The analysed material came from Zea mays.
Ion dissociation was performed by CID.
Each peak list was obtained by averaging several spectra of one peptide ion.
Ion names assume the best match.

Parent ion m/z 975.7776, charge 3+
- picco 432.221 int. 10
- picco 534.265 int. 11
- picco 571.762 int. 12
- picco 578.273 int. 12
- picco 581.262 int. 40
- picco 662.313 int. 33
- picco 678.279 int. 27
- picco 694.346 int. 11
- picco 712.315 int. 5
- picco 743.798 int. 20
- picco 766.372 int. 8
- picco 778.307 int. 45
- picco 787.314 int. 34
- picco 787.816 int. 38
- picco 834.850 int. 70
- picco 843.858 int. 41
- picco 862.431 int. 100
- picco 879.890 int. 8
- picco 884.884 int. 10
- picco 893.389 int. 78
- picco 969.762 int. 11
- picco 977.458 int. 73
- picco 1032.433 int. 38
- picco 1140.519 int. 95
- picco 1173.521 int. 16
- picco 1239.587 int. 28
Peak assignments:
534.265,b4
581.262,y4
662.313,b5
678.279,b10²⁺
694.346,y5
743.798,b11²⁺
778.307,b12-H2O²⁺
787.314,b12²⁺
787.816,b12²⁺+i
834.850,b13-H2O²⁺
843.858,b13²⁺
862.431,y7
884.884,b14-NH3²⁺
893.389,b14²⁺
969.762,parent-H2O³⁺
977.458,y8
1032.433,b16²⁺
1140.519,y9
1239.587,y10
ID: RDYVQC(cam)FEEQMSLVYDPAINEYR
ID confidence: confident, 99%
Mods: carbamidomethylation on C6
Calculated monoisotopic mass: 2924.3109 Da
Matched intensity: 92%
Bond coverage: 11 of 22
Residues the ladder does not order: R1-V4, C6-Q10, P17-A18, N20-R23